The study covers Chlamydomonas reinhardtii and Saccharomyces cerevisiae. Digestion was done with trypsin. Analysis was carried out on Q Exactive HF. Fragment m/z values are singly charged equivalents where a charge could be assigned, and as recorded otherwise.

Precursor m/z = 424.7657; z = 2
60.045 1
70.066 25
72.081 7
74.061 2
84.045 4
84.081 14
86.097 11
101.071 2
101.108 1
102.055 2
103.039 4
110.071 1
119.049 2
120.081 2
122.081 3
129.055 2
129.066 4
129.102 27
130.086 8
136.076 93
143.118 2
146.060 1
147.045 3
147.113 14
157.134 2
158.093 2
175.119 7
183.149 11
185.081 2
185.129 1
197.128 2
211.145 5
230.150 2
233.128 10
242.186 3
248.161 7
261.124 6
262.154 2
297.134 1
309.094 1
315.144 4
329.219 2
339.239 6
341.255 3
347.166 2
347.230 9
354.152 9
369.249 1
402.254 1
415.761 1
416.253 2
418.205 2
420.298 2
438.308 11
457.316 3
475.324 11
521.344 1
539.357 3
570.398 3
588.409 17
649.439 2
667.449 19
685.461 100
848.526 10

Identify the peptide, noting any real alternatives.
YPLKVTK, probability 0.99

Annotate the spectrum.
| m/z | ion |
|---|---|
| 70.066 | imm. P |
| 72.081 | imm. V |
| 74.061 | imm. T |
| 84.081 | imm. K-NH3 |
| 86.097 | imm. L/I |
| 101.108 | imm. K |
| 129.102 | y1-H2O |
| 130.086 | y1-NH3 |
| 136.076 | imm. Y |
| 147.113 | y1 |
| 183.149 | internal PL-CO |
| 211.145 | internal PL |
| 230.150 | y2-H2O |
| 233.128 | a2 |
| 242.186 | internal LK |
| 248.161 | y2 |
| 261.124 | b2 |
| 329.219 | y3-H2O |
| 339.239 | internal PLK |
| 341.255 | internal LKV |
| 347.230 | y3 |
| 415.761 | prec-H2O²⁺ |
| 416.253 | prec-NH3²⁺ |
| 438.308 | internal PLKV |
| 457.316 | y4-H2O |
| 475.324 | y4 |
| 539.357 | internal PLKVT |
| 570.398 | y5-H2O |
| 588.409 | y5 |
| 667.449 | y6-H2O |
| 685.461 | y6 |
| 848.526 | prec |

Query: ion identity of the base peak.
The peak at m/z 685.461 is assigned to y6, which represents the last 6 residues (PLKVTK), charge 1+.